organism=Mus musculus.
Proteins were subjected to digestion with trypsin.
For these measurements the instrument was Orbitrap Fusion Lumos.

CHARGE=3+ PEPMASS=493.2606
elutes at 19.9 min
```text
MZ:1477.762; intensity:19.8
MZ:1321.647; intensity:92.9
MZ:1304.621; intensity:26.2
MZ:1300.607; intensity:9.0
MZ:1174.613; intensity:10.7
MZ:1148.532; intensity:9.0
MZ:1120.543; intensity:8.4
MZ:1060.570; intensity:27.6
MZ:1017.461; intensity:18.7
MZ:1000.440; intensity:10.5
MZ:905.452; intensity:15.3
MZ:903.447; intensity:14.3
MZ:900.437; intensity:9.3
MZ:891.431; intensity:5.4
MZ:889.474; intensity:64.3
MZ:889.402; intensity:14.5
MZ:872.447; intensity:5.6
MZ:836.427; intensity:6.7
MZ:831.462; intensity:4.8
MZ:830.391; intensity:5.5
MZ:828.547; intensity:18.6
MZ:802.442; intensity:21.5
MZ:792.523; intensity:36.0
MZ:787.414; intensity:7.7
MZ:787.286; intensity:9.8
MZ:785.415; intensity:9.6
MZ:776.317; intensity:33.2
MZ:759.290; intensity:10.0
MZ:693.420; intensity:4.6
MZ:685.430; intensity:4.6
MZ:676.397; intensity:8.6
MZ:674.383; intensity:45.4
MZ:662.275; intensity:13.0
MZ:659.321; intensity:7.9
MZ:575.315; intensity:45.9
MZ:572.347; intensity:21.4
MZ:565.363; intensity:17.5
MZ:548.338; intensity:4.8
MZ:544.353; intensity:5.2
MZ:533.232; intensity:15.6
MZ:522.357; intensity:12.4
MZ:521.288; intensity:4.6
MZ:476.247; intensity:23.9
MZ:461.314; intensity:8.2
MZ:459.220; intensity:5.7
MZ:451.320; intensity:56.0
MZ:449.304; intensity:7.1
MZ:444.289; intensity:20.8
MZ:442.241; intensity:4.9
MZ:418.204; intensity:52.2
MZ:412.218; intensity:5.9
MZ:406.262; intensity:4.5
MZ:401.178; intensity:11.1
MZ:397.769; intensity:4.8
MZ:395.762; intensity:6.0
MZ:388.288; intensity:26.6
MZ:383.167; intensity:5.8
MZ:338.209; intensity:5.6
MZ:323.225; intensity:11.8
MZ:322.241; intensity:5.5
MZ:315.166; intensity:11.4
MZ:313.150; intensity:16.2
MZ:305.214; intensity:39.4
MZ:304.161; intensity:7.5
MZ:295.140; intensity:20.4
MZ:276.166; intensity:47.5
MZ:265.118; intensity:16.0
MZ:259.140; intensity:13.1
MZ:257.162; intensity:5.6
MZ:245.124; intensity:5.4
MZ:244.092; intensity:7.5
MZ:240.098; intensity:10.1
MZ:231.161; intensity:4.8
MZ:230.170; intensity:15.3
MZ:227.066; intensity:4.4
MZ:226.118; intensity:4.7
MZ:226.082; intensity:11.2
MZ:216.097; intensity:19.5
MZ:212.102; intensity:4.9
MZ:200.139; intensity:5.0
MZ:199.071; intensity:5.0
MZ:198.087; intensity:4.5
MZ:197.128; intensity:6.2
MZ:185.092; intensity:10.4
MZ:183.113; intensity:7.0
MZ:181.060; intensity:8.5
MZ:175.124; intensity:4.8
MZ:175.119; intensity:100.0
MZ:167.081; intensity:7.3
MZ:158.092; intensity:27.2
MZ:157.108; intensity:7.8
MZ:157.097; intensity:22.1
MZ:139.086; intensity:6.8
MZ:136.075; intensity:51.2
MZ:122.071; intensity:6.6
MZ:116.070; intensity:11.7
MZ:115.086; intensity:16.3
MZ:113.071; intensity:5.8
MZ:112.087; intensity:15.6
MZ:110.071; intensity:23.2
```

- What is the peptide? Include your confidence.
  (+304.21)-RQINEDNER
ID confidence: high

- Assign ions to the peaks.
  175.119: y1; 304.161: y2; 418.204: y3; 533.232: y4; 662.275: y5; 776.317: y6; 889.402: y7; 1017.461: y8; 461.314: b1; 231.161: b1^2; 1060.570: b6; 1174.613: b7; 157.108: y1-18; 158.092: y1-17; 401.178: y3-17; 759.290: y6-17; 1000.440: y8-17; 572.347: b2-17; 685.430: b3-17; 1477.762: precursor; 112.087: R-17 immonium; 305.214: whole tag

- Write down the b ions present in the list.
  b1, b6 and b7.

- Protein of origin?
  Pre-mRNA-splicing factor ATP-dependent RNA helicase PRP16 (Dhx38, Q80X98), residues 369 to 377 (not unique: other genes encoding it, 1).

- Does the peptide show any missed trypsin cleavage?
  1, after R1.